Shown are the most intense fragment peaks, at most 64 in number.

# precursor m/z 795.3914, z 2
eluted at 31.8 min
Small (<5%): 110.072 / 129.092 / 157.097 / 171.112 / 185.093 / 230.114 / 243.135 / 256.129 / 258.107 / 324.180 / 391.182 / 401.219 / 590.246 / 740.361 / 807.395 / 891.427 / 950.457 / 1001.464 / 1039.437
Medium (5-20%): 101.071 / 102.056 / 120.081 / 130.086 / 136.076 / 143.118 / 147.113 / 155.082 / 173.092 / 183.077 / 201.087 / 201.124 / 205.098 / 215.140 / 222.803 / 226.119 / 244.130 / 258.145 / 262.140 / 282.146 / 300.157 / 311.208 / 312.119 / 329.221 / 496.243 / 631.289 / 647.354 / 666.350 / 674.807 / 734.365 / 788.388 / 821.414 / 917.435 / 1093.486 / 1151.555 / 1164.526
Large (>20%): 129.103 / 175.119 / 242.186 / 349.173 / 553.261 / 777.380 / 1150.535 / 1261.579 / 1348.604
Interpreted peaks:
mz,ion
147.113,y1
262.140,y2
391.182,y3
891.427,y7
1093.486,y9
1164.526,y10
1261.579,y11
631.289,y11²⁺
1348.604,y12
674.807,y12²⁺
242.186,b2
329.221,b3
129.103,y1-H2O
130.086,y1-NH3
244.130,y2-H2O
311.208,b3-H2O
256.129,SPA internal
101.071,immonium Q
102.056,immonium E
Best match: LKSPASDQQLMEDK - very likely
Modified residues: none | Chemical formula: C66H112N18O25S | Monoisotopic mass: 1588.7767 Da | Source protein: All-trans-retinol dehydrogenase [NAD(+)] ADH4 (ADH4, P08319) | Position in protein: 119-132 | Neutral mass: 1588.768 Da | Order not shown by the fragments: L1-K2, S6-D7, Q8-M11

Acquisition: Organism of origin: Homo sapiens. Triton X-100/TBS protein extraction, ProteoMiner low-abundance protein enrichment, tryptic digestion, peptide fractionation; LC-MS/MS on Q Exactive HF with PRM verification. Conditions of this sample: material: liver tissue; method: LC-MS/MS, Q Exactive HF. Fragmentation type: HCD.